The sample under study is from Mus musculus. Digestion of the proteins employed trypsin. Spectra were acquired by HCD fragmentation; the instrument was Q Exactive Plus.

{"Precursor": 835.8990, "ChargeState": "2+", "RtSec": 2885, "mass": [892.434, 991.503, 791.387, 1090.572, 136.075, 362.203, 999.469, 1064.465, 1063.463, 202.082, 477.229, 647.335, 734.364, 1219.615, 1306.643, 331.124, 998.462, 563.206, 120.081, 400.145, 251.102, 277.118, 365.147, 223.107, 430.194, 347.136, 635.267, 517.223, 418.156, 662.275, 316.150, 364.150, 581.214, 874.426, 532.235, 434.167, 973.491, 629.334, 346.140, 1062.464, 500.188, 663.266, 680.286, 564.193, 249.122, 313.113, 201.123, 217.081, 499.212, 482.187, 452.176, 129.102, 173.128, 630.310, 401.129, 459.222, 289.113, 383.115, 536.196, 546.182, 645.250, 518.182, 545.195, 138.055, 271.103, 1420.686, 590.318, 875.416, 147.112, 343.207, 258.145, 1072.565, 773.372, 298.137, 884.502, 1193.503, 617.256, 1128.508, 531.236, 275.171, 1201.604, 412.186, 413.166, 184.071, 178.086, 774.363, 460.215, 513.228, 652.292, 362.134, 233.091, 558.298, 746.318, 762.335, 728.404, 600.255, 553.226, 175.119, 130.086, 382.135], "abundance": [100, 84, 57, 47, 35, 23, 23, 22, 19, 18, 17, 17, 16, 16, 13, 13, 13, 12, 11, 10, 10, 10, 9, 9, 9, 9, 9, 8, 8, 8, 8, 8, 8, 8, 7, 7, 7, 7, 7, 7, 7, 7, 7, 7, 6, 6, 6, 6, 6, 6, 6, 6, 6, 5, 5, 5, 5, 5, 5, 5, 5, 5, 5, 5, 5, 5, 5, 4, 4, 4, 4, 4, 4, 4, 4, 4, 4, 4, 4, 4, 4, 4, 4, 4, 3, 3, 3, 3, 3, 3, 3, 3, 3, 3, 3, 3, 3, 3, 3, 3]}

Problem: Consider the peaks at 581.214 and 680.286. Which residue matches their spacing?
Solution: The spacing of 99.072 matches valine (V), whose residue mass is 99.068.

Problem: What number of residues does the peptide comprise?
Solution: Peptide length = 16 residues.

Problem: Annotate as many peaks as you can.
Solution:
y1-H2O	129.102
y1-NH3	130.086
imm Y	136.075
y1	147.112
VT-CO internal	173.128
SN-H2O internal	184.071
VT internal	201.123
SN internal	202.082
SE internal	217.081
a2	223.107
b2-H2O	233.091
b2	251.102
y2-NH3	258.145
SNS-H2O internal	271.103
y2	275.171
SNS internal	289.113
SEV-H2O internal	298.137
NSE-H2O internal	313.113
SEV internal	316.150
NSE internal	331.124
b3-H2O	347.136
y3	362.203
b3	365.147
SNSE internal	418.156
NSEV internal	430.194
b4-H2O	434.167
b4	452.176
y4-H2O	459.222
y4	477.229
a5	553.226
b5-H2O	563.206
b5-NH3	564.193
b5	581.214
y5	590.318
y6-NH3	630.310
y6	647.335
a6	652.292
b6-H2O	662.275
b6-NH3	663.266
b6	680.286
y7	734.364
b7-NH3	762.335
y8-H2O	773.372
y8-NH3	774.363
y8	791.387
y9-H2O	874.426
y9-NH3	875.416
y9	892.434
y10-H2O	973.491
y10	991.503
b11-H2O	1063.463
b11-H2O 13C	1064.465
y11-H2O	1072.565
y11	1090.572
y12-H2O	1201.604
y12	1219.615
y13	1306.643
y14	1420.686

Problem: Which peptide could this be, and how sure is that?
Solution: YSNSEVVTGSGLDSQK
Match probability: 99%
Other candidates: none close
Apparently also in the isolation window: AWGNNQDGVVASQPAR (2+, m/z 835.41): y1 175.119, y3 343.207, y5 558.298, y6 629.334, y7 728.404